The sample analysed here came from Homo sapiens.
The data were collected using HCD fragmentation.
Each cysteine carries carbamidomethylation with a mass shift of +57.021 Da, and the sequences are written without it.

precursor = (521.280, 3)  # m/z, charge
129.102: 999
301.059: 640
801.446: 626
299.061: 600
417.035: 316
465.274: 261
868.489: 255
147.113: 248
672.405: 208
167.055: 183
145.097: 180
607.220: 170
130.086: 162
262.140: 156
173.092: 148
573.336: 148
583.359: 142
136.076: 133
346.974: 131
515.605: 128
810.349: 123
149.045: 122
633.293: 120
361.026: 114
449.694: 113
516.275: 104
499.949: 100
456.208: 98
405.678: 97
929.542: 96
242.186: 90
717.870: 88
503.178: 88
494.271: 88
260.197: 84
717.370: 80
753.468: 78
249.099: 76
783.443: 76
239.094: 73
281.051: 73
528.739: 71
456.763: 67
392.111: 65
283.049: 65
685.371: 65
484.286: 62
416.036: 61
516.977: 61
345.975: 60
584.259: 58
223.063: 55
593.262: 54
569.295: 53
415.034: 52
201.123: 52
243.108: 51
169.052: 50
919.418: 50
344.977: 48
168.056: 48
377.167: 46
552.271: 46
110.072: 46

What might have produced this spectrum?
KM(+15.99)EDIKEVNQALK - firm

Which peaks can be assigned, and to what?
mz,ion
129.102,y1-H2O
130.086,y1-NH3
147.113,y1
242.186,y2-H2O
260.197,y2
392.111,M(+15.99)ED internal
456.208,b4-CH4SO
456.763,y8-NH3++
465.274,y8++
499.949,precursor-CH4SO+++
503.178,b4-NH3
515.605,precursor-NH3+++
552.271,b9++
569.295,b5-CH4SO
573.336,y5
633.293,b5
672.405,y6
685.371,y12-CH4SO++
717.370,y12++
717.870,y12++ iso1
783.443,y7-H2O
801.446,y7
929.542,y8

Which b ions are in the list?
b5 and b9.

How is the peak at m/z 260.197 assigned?
The ion y2 accounts for m/z 260.197: the last 2 residues (LK), charge 1+.

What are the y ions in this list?
y1, y2, y5, y6, y7, y8 and y12.

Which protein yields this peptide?
RUN and FYVE domain-containing protein 1 (RUFY1, Q96T51), residues 623 to 635.